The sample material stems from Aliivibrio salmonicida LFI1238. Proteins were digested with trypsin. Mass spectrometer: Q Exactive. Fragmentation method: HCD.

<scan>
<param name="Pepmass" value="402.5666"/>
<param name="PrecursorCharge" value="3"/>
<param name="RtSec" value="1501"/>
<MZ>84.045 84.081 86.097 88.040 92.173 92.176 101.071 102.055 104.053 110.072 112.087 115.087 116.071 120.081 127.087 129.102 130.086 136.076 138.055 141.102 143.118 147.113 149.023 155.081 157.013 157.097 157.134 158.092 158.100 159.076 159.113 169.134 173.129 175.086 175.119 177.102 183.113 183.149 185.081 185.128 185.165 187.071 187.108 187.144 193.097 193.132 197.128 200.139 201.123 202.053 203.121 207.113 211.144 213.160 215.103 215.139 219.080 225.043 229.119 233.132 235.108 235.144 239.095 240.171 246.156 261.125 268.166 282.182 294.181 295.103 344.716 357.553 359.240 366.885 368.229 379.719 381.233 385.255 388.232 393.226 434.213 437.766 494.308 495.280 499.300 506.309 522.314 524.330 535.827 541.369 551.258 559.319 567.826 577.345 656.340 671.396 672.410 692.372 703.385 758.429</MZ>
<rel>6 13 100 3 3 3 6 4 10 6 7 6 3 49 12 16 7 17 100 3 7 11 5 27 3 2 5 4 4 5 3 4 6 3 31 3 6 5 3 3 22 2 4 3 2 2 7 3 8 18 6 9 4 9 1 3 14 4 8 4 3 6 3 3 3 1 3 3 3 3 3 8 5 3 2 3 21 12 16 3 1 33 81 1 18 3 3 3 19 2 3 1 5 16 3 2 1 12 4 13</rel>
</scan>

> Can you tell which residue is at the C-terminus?
Arginine, i.e. R.

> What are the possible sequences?
AM[Oxidation]LVSFRPLR [99%]

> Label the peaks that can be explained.
86.097	imm. L/I
104.053	imm. M
112.087	imm. R-NH3
120.081	imm. F
155.081	b2-CH4SO
158.092	y1-NH3
175.119	y1
193.132	y3++
219.080	b2
268.166	b3-CH4SO
344.716	y5++
368.229	y3-NH3
379.719	y6-NH3++
381.233	precursor-CH4SO+++
385.255	y3
388.232	y6++
437.766	y7++
494.308	y8++
524.330	y4-NH3
535.827	y9-CH4SO++
559.319	y9-NH3++
567.826	y9++
671.396	y5-NH3
758.429	y6-NH3

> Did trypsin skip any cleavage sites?
Missed cleavages: none.